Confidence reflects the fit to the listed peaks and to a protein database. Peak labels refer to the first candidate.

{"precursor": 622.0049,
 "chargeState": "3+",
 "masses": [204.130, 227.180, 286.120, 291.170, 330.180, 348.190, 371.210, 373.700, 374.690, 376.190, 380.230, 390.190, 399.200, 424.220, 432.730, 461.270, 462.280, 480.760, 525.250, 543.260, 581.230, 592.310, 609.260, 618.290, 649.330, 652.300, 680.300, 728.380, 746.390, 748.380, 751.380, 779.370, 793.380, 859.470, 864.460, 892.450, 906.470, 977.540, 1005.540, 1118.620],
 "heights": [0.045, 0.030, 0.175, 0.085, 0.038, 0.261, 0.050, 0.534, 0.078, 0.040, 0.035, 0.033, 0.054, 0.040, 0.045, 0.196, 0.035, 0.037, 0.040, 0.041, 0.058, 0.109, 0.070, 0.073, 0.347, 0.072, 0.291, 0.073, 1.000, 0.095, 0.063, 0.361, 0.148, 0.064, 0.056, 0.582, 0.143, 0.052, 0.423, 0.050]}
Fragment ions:
y3 +SGK	291.170
y4 +G	348.190
y5 +L	461.270
y6 +M	592.310
y7 +G	649.330
y8 +P	746.390
y8++	373.700
y9 +L	859.470
b6	609.260
b7 +A	680.300
b8 +V	779.370
b8++	390.190
b9 +L	892.450
b10 +L	1005.540
b11 +L	1118.620
y4-H2O	330.180
y8-H2O	728.380
a9	864.460
a10	977.540
internal-PGM	286.120
internal-PGMLGS	543.260
Peptide candidates:
  VGEGEHAVLLLPGMLGSGK | 99%
Modifications: none | Elemental formula: C82H138N22O25S | Calculated mass: 1862.9924 Da | Protein: Biphenyl hydrolase like (Bphl, F7FBS0) | Position in protein: 56-74 | Organism: Rattus norvegicus | Precursor neutral mass: 1862.993 Da | Order not fixed by the main ion series: V1-H6, S17-K19

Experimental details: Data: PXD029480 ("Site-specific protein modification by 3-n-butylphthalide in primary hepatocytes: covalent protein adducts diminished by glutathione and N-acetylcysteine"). Sample origin: Rattus norvegicus. Peptides were generated by digestion with trypsin. Instrument of acquisition: Q Exactive HF-X.